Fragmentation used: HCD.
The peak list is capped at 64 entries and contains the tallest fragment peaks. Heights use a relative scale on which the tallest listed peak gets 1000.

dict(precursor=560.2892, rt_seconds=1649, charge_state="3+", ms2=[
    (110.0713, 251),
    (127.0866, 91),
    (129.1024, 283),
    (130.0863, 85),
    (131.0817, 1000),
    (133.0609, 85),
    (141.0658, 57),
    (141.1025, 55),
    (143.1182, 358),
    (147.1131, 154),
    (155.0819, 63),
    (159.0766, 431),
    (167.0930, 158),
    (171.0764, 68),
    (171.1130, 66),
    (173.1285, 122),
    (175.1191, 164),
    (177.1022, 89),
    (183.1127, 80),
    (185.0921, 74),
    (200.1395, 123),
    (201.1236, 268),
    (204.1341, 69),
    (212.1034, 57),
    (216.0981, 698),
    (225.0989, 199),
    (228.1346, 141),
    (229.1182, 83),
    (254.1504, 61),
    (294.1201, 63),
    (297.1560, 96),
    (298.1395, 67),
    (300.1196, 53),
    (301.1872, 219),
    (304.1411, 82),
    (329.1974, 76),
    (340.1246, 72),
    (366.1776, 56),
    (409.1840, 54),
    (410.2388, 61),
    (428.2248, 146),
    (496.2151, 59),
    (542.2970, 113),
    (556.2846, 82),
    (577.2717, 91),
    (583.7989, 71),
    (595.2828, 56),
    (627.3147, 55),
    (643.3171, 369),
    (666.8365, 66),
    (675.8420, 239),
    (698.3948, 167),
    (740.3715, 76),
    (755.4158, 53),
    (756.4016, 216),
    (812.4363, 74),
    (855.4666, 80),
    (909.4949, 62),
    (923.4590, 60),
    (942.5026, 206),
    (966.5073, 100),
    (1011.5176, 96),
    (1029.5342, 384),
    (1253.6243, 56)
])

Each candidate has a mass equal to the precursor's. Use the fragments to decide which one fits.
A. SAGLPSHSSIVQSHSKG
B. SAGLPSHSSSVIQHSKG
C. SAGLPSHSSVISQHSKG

The answer is C. Matched b and y ions: 12 for A, 12 for B and 15 for C.

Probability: 0.99
Fragment ions:
110.0713  imm. H
131.0817  a2
141.0658  b2-18
143.1182  int GL-28
159.0766  b2
171.1130  int GL
173.1285  int IS-28
183.1127  int IS-18
185.0921  int PS
201.1236  int IS
204.1341  y2
216.0981  b3
225.0989  int SH
409.1840  int PSHS
428.2248  y4
496.2151  int PSHSS
556.2846  y5
583.7989  y11^2
595.2828  int PSHSSV
627.3147  y12^2
643.3171  y6
666.8365  y13-18^2
675.8420  y13^2
756.4016  y7
855.4666  y8
923.4590  b10
942.5026  y9
1011.5176  y10-18
1029.5342  y10
1253.6243  y12